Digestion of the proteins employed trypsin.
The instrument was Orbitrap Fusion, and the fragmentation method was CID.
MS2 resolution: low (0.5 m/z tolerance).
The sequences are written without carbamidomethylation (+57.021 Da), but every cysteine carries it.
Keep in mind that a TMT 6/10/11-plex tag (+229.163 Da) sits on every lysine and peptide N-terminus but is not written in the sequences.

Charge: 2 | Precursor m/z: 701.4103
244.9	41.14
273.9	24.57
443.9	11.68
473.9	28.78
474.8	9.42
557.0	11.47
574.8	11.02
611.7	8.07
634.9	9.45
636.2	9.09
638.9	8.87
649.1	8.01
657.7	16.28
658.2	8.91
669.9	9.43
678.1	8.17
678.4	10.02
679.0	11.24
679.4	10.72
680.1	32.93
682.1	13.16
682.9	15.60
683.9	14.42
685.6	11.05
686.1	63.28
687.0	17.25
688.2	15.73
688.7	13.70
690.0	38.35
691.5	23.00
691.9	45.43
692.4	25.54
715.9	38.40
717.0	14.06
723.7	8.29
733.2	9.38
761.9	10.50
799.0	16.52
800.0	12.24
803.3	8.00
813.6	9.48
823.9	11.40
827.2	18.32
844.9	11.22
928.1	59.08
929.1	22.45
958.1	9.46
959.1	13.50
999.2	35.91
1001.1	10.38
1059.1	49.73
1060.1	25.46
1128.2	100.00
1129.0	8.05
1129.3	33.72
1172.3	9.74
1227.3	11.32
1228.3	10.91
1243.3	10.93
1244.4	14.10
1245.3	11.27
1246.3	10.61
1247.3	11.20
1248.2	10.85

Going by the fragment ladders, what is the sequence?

Precursor record: m/z 701.4103 | charge 2+ | neutral mass 1400.806 Da.

y ladder, read from the C-terminal end, beginning with water plus a proton (19.018):
y2 273.9: +254.9 = a gap consistent with R + V
y4 473.9: +200.0 = a gap consistent with A + E, or L/I + S, or T + V
y6 715.9: +242.0 = a gap consistent with E + L/I, or N + Q
y7 844.9: +129.0 = E
y8 958.1: +113.2 = L/I
y9 1059.1: +101.0 = T
Beyond the last y ion, up to the whole peptide (MH+): 342.7 = L/I with the terminal +229.16

Beginning at a proton (1.007), read the b ions from the N-terminus:
b2 443.9: +442.9 = a gap consistent with D + V, or L/I + T, after taking off the terminal +229.16
b3 557.0: +113.1 = L/I
b4 686.1: +129.1 = E
b5 799.0: +112.9 = L/I
b6 928.1: +129.1 = E
b7 999.2: +71.1 = A
b8 1128.2: +129.0 = E
b9 1227.3: +99.1 = V
Delta mass, final b ion to full peptide (MH+ minus water): 156.5 = R

For the matched peptide, LTLELEAEVR, the calculated mass is 1400.808 Da. These steps cannot tell L from I.

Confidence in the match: very strong
Fragment annotation: y2 = 273.9, b2 = 443.9, y4 = 473.9, y4 isotope = 474.8, b3 = 557.0, a4 = 658.2, b4 = 686.1, b4 isotope = 687.0, prec-H2O^2 = 691.9, y6 = 715.9, y6 isotope = 717.0, b5 = 799.0, y7 = 844.9, b6 = 928.1, b6 isotope = 929.1, y8 = 958.1, b7 = 999.2, y9 = 1059.1, y9 isotope = 1060.1, b8 = 1128.2, b9 = 1227.3, b9 isotope = 1228.3